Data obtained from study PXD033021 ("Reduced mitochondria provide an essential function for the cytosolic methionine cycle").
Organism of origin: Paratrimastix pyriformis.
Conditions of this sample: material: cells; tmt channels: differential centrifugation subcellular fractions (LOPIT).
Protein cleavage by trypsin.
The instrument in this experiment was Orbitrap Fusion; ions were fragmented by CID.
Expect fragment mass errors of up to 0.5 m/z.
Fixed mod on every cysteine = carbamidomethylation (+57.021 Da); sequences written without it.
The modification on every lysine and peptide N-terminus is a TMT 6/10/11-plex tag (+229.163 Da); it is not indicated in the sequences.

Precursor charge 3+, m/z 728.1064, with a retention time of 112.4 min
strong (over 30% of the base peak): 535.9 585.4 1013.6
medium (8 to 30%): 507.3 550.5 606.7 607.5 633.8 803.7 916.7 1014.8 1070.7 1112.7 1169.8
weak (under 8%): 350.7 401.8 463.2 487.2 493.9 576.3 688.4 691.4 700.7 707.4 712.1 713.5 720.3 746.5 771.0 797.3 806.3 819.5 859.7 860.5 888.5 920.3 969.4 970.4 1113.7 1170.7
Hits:
  LKPTGDVPPVMVTLTR (99%)
Molecular formula: C93[13C]8H174N22[15N]2O26S; Theoretical neutral mass: 2181.2961 Da; Explained intensity: 69%; Cleavages seen: 5 of 15; Protein match: WD40 repeat protein (PAPYR_3362, A0ABQ8UMF2); Protein positions: 424-439; Organism: Paratrimastix pyriformis; Termini: one end was not made by the enzyme; Order taken from the database: L1-K2, P3-D6, V10-R16
Peaks accounted for:
- b2(2+), 350.7
- y9(2+), 507.3
- b6(2+), 535.9
- b7(2+), 585.4
- b8(2+) or y12-H2O(2+), 633.8
- b2, 700.7
- y7, 819.5
- b13-H2O(2+), 888.5
- y8, 916.7
- y9, 1013.6
- y9 isotope, 1014.8
- b6, 1070.7
- y10, 1112.7
- y10 isotope, 1113.7
- b7, 1169.8
- b7 isotope, 1170.7